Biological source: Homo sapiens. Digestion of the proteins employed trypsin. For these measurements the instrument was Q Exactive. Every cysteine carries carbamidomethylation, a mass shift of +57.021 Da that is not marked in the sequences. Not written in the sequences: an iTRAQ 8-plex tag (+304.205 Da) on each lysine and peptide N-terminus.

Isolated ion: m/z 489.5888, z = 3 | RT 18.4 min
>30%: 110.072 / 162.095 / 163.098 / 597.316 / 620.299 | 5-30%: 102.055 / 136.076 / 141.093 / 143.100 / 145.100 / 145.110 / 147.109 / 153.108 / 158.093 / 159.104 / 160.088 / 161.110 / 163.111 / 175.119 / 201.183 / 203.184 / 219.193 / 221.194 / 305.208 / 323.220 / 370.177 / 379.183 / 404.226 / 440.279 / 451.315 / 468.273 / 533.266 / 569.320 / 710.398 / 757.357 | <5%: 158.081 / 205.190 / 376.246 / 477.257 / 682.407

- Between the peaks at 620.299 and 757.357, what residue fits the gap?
  Here the gap is 137.058, a match for histidine (H) with its residue mass of 137.059.

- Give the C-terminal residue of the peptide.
  R, arginine.

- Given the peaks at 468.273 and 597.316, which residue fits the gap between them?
  Taking the difference yields 129.043, in agreement with glutamate (E), residue mass 129.043.

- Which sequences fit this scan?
  YELHSETQR
Confidence: high, 99%

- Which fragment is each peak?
  175.12 y1, 404.23 y3, 533.27 y4, 620.30 y5, 757.36 y6, 379.18 y6^2, 468.27 b1, 597.32 b2, 710.40 b3, 158.09 y1-NH3, 370.18 y6-H2O^2, 440.28 a1, 569.32 a2, 682.41 a3, 102.06 imm(E), 110.07 imm(H), 136.08 imm(Y)

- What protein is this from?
  Laminin subunit alpha-5 (LAMA5, O15230), residues 1714 to 1722.